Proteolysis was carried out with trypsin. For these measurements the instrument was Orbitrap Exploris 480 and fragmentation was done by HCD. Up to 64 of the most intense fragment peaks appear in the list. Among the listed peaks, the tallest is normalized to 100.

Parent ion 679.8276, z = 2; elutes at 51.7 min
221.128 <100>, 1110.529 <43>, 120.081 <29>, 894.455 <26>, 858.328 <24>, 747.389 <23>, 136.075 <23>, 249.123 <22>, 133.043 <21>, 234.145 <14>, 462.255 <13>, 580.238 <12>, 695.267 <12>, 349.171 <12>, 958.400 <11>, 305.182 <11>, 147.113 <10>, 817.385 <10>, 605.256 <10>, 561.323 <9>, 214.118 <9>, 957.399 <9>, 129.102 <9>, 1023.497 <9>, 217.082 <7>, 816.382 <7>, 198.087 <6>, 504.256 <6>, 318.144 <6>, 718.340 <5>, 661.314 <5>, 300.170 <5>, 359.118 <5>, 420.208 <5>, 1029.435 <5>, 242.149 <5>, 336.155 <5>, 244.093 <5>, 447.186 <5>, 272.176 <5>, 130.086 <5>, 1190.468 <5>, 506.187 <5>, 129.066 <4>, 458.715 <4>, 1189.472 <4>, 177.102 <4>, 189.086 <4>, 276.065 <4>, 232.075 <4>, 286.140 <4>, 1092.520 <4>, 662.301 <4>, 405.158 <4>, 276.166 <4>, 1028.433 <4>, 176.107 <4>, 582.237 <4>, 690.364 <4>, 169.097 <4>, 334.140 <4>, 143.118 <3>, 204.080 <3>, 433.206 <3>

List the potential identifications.
TFSEFGEVLDSK - 99%

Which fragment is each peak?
{"y1 +K": 147.11, "y2 +S": 234.15, "y3 +D": 349.17, "y4 +L": 462.26, "y5 +V": 561.32, "y6 +E": 690.36, "y7 +G": 747.39, "y8 +F": 894.46, "y9 +E": 1023.50, "y10 +S": 1110.53, "b2 +TF": 249.12, "b3 +S": 336.16, "y1-H2O": 129.10, "y1-NH3": 130.09, "y10-H2O": 1092.52, "b3-H2O": 318.14, "b4-H2O": 447.19, "a2": 221.13, "SE-CO internal": 189.09, "SE internal": 217.08, "GEV internal": 286.14, "EFG internal": 334.14, "FGEV internal": 433.21, "Imm-F": 120.08}
Probable second peptide in the scan: VNEDFLQC[Carbamidomethyl]AVYDC[Carbamidomethyl]DSAK/3 at m/z 678.62, with b2 214.12, y3 305.18, y4 420.21, y5 580.24, b5 605.26, y6 695.27, b6 718.34, y7 858.33, y8 957.40, y9 1028.43